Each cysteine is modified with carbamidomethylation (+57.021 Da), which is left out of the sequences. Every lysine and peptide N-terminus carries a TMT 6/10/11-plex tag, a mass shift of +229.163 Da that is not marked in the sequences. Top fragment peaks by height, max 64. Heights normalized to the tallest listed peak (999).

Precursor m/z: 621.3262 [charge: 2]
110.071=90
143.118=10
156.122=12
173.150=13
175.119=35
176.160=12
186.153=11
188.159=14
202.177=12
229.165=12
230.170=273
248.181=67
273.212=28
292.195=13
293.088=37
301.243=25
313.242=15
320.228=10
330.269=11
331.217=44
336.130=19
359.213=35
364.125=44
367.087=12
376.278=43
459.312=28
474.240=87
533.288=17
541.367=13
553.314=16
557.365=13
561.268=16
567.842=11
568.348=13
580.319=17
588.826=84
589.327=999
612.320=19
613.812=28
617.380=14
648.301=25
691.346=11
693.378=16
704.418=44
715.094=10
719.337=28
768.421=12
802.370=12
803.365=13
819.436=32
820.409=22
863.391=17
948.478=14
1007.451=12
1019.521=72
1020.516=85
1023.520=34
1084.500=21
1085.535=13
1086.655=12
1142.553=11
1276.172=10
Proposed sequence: EDSSAM[Oxidation]K
Chance of being right: 0.90
Modifications: oxidation on M6; Molecular formula: C45[13C]8H90N10[15N]2O19S; Precursor mass error: +0.3 ppm; Bonds covered: 6 of 6; From protein: Pregnancy zone protein (LOC506828, F1MJK3)
Labelled peaks:
| m/z | ion |
|---|---|
| 230.170 | intact tag |
| 331.217 | a1 |
| 359.213 | b1 |
| 376.278 | y1 |
| 459.312 | y2-CH4SO |
| 474.240 | b2 |
| 561.268 | b3 |
| 589.327 | precursor-CH4SO++ |
| 612.320 | precursor-H2O++ |
| 617.380 | y4-CH4SO |
| 648.301 | b4 |
| 691.346 | a5 |
| 704.418 | y5-CH4SO |
| 719.337 | b5 |
| 768.421 | y5 |
| 819.436 | y6-CH4SO |

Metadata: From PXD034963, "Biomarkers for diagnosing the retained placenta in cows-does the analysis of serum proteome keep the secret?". The sample comes from Bos taurus. Sample details: material: serum; time: 12-24 h after calving; mixed groups: retained placenta and physiologic puerperium samples plus pooled internal standard. Protease: trypsin. The data come from Q Exactive.